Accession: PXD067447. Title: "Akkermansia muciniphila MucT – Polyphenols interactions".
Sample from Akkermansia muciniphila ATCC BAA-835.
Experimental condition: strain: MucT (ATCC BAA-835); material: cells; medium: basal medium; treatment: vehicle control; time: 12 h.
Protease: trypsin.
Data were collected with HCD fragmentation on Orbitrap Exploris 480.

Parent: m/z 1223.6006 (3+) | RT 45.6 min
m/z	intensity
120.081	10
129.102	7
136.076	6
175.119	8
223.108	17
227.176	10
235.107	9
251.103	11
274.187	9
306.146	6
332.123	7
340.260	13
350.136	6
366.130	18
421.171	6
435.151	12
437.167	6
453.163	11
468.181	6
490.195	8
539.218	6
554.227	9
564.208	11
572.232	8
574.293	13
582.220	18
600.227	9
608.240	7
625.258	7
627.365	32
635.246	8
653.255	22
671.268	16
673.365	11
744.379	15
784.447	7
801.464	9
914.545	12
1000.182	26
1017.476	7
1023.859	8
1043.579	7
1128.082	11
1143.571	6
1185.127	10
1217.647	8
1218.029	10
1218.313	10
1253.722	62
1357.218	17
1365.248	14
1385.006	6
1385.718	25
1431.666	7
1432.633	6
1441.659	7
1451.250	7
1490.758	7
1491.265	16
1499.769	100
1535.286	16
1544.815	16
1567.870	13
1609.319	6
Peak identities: y29++ at 1499.769; y11 at 1253.722; y11++ at 627.365; y27++ at 1385.718; b6-H2O at 653.255; b3 at 366.130; b5-H2O at 582.220; y26++ at 1357.218; a2 at 223.108; y30++ at 1535.286; b6 at 671.268; y29-NH3++ at 1491.265; y15 at 1567.870; y5 at 574.293; b4-H2O at 435.151; y8 at 914.545; y6 at 673.365; b4 at 453.163; y22++ at 1128.082; b2 at 251.103; imm(F) at 120.081; b5 at 600.227; y7 at 801.464; internal-SF at 235.107; y2 at 274.187; y1 at 175.119; a5 at 572.232; y9 at 1043.579; y29-H2O++ at 1490.758; y28++ at 1451.250; internal-DSF-H2O at 332.123; y15++ at 784.447; internal-DSFA at 421.171; internal-DSF at 350.136; internal-SFA at 306.146; imm(Y) at 136.076
Best candidate: SYDSFAPMGPTFISADELGDGSGIPLELKVNGEVR
Assignment confidence: 99%
Mods: none | Elemental formula: C162H250N40O55S | Calculated monoisotopic mass: 3667.7716 Da | Precursor error: +2.3 ppm | Explained intensity: 69% | Cleavages seen: 18 of 34 | Protein: 5-oxopent-3-ene-1,2,5-tricarboxylate decarboxylase (Amuc_0064, B2ULC0) | Position in protein: 183-217 | Taxon: Akkermansia muciniphila